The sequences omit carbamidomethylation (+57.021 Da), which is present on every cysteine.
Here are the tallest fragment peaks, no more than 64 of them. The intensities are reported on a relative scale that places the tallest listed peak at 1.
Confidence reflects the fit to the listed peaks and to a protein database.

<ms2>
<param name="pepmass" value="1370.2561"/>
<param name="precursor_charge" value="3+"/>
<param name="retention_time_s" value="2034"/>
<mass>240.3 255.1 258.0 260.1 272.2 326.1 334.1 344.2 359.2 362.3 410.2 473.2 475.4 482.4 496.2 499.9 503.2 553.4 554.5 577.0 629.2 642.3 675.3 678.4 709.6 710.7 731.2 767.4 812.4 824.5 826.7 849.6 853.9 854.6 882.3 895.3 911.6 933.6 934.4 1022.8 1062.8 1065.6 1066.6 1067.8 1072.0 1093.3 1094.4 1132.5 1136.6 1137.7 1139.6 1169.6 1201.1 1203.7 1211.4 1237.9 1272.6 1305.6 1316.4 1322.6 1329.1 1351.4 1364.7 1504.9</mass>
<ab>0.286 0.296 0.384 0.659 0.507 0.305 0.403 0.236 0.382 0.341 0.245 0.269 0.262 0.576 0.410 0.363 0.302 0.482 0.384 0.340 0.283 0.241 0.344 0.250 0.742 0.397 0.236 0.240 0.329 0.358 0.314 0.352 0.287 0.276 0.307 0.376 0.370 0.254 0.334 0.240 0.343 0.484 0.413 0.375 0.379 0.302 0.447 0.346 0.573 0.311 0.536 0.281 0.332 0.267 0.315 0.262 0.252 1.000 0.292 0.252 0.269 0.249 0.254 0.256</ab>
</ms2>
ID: MQVDQEEPHVEEQQQQTPAENKAESEEMETSQAGSK with a sodium ion in place of a proton (+21.982 Da) (unlocalised)
Chance of being right: 0.40
Alternatives: something unlisted, 0.60
Annotation:
y4+: 362.3
y7+: 678.4
y12+: 1305.6
y19++: 1022.8
b2+: 260.1
b3+: 359.2
b6+: 731.2
b9+: 1094.4
b11+: 1322.6
y4-H2O+: 344.2
y5-NH3+: 473.2

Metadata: Sample source (organism): Homo sapiens. The sample: run type: fraction series; strain: HCCLM3; material: cultured cells; health: hepatocellular carcinoma; medium: DMEM with 10% fetal bovine serum; extract: whole-cell lysate tryptic peptides, high-pH reversed-phase fractionated; fraction: 1. Enzyme: trypsin. Instrument: Q Exactive HF (fragmentation by HCD). The fragment scans are low resolution (about ±0.5 m/z).